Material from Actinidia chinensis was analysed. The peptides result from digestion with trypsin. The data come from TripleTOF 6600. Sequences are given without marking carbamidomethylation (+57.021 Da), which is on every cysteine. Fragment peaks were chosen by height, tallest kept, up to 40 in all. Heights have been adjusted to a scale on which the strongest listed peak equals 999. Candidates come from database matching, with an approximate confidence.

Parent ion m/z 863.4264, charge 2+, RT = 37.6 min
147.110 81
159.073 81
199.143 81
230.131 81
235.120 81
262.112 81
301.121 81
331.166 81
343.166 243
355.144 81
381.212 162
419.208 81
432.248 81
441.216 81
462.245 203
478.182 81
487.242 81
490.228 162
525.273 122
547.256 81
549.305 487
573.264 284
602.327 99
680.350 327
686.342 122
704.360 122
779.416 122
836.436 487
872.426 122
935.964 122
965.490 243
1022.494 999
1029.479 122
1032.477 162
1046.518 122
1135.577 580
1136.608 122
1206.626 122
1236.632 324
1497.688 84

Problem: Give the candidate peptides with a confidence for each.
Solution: IDNFTLGEGVMPASFK - 99%

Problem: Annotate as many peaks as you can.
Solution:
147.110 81 y1
159.073 81 ?
199.143 81 ?
230.131 81 ?
235.120 81 ?
262.112 81 ?
301.121 81 ?
331.166 81 ?
343.166 243 b3
355.144 81 ?
381.212 162 y3
419.208 81 ?
432.248 81 ?
441.216 81 ?
462.245 203 ?
478.182 81 ?
487.242 81 ?
490.228 162 b4
525.273 122 ?
547.256 81 ?
549.305 487 y5
573.264 284 b5-H2O
602.327 99 ?
680.350 327 y6
686.342 122 b6-H2O
704.360 122 b6
779.416 122 y7
836.436 487 y8
872.426 122 b8-H2O
935.964 122 ?
965.490 243 y9
1022.494 999 y10
1029.479 122 b10-NH3
1032.477 162 ?
1046.518 122 b10
1135.577 580 y11
1136.608 122 ?
1206.626 122 ?
1236.632 324 y12
1497.688 84 ?